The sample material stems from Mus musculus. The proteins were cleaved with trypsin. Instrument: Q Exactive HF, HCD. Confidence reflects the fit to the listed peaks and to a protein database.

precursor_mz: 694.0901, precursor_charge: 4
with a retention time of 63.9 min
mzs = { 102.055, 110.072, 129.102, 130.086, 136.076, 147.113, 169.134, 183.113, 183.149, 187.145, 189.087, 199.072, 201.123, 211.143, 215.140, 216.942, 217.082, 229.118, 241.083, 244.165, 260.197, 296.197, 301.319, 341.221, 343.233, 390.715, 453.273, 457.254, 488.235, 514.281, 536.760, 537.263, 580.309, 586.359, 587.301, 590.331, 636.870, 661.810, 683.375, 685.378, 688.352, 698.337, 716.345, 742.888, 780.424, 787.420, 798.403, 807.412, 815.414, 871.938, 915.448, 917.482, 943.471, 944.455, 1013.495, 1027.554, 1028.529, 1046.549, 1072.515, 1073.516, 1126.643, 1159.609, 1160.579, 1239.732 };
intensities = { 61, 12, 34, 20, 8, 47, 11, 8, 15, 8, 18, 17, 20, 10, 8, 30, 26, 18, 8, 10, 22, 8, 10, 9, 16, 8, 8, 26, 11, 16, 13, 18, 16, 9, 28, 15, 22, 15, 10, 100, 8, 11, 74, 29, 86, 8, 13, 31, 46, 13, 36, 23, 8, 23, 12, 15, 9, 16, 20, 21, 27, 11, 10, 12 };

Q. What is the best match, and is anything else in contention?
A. KTEEVEVESEEDPILEHPPENPVK
Match confidence: almost certain
Alternatives: none close

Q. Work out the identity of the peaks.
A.
y1: 147.113
y3: 343.233
y6: 683.375
y7: 780.424
y7(2+): 390.715
y8: 917.482
y10: 1159.609
y10(2+): 580.309
y12(2+): 685.378
y12(3+): 457.254
y13(2+): 742.888
y14(2+): 807.412
y15(2+): 871.938
y16(2+): 915.448
b4: 488.235
b5: 587.301
b6: 716.345
b7: 815.414
b8: 944.455
y1-18: 129.102
y1-17: 130.086
b6-18: 698.337
a6: 688.352
a7: 787.420
internal PI-28: 183.149
internal ES-28: 189.087
internal ES-18: 199.072
internal EV-28: 201.123
internal PI: 211.143
internal ES: 217.082
internal EV: 229.118
internal PILE: 453.273
internal PENPV: 537.263
internal PILEH: 590.331
Imm-E: 102.055
Imm-H: 110.072

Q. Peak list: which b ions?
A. b4, b5, b6, b7 and b8.

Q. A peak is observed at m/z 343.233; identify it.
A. The peak at m/z 343.233 is y3: the last 3 residues (PVK), charge 1+.

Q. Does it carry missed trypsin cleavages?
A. 1, located after K1.